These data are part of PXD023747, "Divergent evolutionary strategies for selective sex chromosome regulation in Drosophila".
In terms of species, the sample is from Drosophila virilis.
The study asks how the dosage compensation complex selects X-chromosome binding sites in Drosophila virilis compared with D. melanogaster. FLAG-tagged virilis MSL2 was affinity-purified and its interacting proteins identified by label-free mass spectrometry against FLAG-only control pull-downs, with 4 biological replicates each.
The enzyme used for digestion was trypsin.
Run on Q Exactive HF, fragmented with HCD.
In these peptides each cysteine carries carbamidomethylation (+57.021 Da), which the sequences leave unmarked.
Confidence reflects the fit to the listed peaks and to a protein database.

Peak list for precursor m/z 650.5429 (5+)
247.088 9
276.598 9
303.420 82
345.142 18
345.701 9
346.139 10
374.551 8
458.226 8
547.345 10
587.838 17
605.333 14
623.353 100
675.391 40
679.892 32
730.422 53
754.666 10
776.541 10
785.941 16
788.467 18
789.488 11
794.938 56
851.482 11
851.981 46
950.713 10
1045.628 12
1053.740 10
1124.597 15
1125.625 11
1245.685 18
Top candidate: SEQLNSDVKPSQSFIETLAEEKIQLMKR
How sure: 90%
Alternative assignments: none close
Calculated mass: 3247.6758 Da; Mass error: +0.7 ppm; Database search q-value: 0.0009; Neutral mass: 3247.678 Da
Matched peaks:
547.345 → y4
675.391 → y5
788.467 → y6
1045.628 → y8
587.838 → y9^2
1245.685 → y10
623.353 → y10^2
679.892 → y11^2
730.422 → y12^2
794.938 → y13^2
851.482 → y14^2
1124.597 → y19^2
345.142 → b3
458.226 → b4
785.941 → y13-18^2